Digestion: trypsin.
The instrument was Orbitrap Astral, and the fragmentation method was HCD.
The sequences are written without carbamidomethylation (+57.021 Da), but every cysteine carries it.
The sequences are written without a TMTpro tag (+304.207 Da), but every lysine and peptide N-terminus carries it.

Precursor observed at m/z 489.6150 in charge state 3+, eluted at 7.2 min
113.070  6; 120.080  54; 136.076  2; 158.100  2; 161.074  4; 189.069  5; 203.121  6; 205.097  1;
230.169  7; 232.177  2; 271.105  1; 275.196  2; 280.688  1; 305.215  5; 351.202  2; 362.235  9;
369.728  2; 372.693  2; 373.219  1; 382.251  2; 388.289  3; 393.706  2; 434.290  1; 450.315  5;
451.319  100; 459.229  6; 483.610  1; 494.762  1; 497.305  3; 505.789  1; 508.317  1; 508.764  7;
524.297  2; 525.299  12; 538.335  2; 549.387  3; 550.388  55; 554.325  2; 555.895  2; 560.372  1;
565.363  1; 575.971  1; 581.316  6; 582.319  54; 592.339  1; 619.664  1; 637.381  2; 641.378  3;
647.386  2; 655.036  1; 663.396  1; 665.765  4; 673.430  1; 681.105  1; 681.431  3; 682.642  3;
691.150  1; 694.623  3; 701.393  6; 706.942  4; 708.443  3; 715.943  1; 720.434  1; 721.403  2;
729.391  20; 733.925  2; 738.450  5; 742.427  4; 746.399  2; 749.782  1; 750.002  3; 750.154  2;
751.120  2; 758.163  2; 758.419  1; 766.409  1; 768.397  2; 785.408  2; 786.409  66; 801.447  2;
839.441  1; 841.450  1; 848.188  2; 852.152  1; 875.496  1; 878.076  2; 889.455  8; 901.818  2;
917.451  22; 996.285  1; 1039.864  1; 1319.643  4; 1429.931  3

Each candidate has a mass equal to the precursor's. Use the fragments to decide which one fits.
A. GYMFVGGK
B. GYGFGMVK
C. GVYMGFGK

Candidate B: GYGFGMVK. Count of matched b and y ions: 4 for A, 11 for B and 2 for C.

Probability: 99%
Fragment ions:
m/z 451.319: y1+
m/z 786.409: b5+
m/z 550.388: y2+
m/z 582.319: b3+
m/z 120.080: Imm-F
m/z 917.451: b6+
m/z 729.391: b4+
m/z 525.299: b2+
m/z 362.235: b1+
m/z 889.455: a6+
m/z 701.393: a4+
m/z 189.069: int GM
m/z 738.450: y4+
m/z 305.215: cleaved tag
m/z 161.074: int GM-CO
m/z 681.431: y3+
m/z 497.305: a2+
m/z 136.076: Imm-Y
m/z 768.397: b5-H2O+
m/z 369.728: y4++
m/z 554.325: a3+
m/z 720.434: y4-H2O+
m/z 483.610: precursor-H2O+++
m/z 205.097: int GF
m/z 758.419: a5+
m/z 434.290: y1-NH3+